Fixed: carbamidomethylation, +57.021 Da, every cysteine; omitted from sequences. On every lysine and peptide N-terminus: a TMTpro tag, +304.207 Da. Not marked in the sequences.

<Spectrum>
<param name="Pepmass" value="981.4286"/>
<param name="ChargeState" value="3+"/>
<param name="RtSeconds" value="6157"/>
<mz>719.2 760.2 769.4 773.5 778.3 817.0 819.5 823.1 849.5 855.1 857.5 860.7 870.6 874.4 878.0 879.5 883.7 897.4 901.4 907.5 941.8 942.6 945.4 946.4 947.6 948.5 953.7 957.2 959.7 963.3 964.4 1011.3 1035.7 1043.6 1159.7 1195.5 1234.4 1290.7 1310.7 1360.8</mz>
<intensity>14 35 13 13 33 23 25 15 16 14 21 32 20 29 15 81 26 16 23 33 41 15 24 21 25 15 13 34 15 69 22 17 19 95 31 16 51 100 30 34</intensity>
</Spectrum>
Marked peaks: 817.0: b11 2+ | 857.5: y7 | 874.4: b12 2+ | 879.5: b5-H2O | 897.4: b5 | 1043.6: b15 2+ | 1159.7: b17-H2O 2+ | 1195.5: y10 | 1234.4: b18 2+ | 1290.7: b19 2+ | 1310.7: y11 | 1360.8: b21-H2O 2+
Shortlist:
* TQTDFNDM(+15.99)EDDDPQISYMISAW, probability 60%

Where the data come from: In terms of species, the sample is from Homo sapiens. The sample: material: retina (macular punch inferior to fovea); mixed in multiplex: post-mortem interval 12 h and 18 h, 7 donors; fraction: high pH fraction 20% acetonitrile. The sample was digested using trypsin. Instrument: Orbitrap Eclipse (fragmentation by CID). Fragment masses are of low resolution, good to about 0.5 m/z.